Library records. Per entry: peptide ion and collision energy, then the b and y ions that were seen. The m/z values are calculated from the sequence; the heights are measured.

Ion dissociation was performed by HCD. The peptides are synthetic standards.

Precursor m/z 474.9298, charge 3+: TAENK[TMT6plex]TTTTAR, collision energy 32
173.09	345	b2
175.12	127	y1
246.16	36	y2
302.13	54	b3
347.20	91	y3
387.22	36	b5++
448.25	400	y4
504.31	164	y7++
549.30	563	y5
561.33	490	y8++
625.85	999	y9++
650.35	418	y6
661.37	527	y10++
773.44	36	b5
1076.58	18	b8

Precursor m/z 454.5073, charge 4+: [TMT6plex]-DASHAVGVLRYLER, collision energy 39
175.12	380	y1
304.16	40	y2
320.67	490	b4++
345.20	220	b1
356.18	150	b5++
368.71	10	y5++
405.72	20	b6++
412.57	10	b10+++
416.23	330	b2
417.25	120	y3
425.25	20	y6++
434.23	110	b7++
438.25	80	y11+++
474.78	20	y7++
503.27	999	b3
552.83	569	y9++
580.31	150	y4
588.35	719	y10++
640.33	40	b4
656.88	40	y11++
700.39	10	y12++
736.41	10	y5
849.49	20	y6
948.56	20	y7

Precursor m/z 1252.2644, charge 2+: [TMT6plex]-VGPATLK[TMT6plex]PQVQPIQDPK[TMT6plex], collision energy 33
329.24	60	b1
376.28	70	y1
386.26	50	b2
473.33	999	y2
554.35	30	b4
588.36	40	y3
655.40	60	b5
675.93	10	b9++
716.41	30	y4
725.46	20	b10++
768.48	70	b6
789.49	80	b11++
868.53	10	y11++
926.55	110	y6
1016.10	80	b15++
1054.61	20	y7
1088.15	30	y16++
1125.74	290	b7
1153.68	10	y8
1350.85	40	b9
1378.79	90	y10
1449.92	50	b10
1577.98	70	b11

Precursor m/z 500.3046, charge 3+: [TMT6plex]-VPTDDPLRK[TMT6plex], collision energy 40
266.69	20	y2++
323.23	10	y3++
329.24	340	b1
371.76	999	y4++
376.28	120	y1
429.27	70	y5++
527.34	20	b3
585.84	140	y8++
642.37	100	b4
742.51	20	y4
757.39	210	b5
1170.67	10	y8